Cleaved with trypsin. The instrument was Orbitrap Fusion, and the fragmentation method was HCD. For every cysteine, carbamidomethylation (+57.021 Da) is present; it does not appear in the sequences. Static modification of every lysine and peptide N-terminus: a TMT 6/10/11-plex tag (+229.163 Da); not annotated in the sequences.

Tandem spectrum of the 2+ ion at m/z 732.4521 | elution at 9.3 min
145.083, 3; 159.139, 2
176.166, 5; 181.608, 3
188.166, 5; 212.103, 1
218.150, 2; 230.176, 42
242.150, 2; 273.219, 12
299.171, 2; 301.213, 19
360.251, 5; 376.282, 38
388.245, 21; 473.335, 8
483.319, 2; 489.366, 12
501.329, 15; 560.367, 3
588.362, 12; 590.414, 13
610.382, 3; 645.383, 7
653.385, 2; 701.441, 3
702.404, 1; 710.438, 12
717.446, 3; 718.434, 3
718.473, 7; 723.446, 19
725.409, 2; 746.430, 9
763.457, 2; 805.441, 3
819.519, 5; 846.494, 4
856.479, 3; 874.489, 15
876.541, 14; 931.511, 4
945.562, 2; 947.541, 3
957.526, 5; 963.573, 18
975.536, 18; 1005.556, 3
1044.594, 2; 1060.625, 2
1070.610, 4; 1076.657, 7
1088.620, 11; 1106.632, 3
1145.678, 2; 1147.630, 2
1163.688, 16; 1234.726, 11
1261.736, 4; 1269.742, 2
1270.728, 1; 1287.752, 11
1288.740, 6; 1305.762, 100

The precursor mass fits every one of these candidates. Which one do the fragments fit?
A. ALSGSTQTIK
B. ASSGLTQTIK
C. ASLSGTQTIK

Choice C, ASLSGTQTIK. Tally of matched b and y ions: 13 for A, 13 for B and 17 for C.

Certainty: very high
Annotation: 273.219 (a1); 301.213 (b1); 360.251 (a2); 376.282 (y1); 388.245 (b2); 473.335 (a3); 483.319 (b3-H2O); 489.366 (y2); 501.329 (b3); 560.367 (a4); 588.362 (b4); 590.414 (y3); 645.383 (b5); 701.441 (y4-NH3); 718.434 (a6); 718.473 (y4); 723.446 (precursor-H2O^2); 746.430 (b6); 819.519 (y5); 846.494 (a7); 856.479 (b7-H2O); 874.489 (b7); 876.541 (y6); 945.562 (y7-H2O); 947.541 (a8); 957.526 (b8-H2O); 963.573 (y7); 975.536 (b8); 1060.625 (a9); 1070.610 (b9-H2O); 1076.657 (y8); 1088.620 (b9); 1145.678 (y9-H2O); 1163.688 (y9)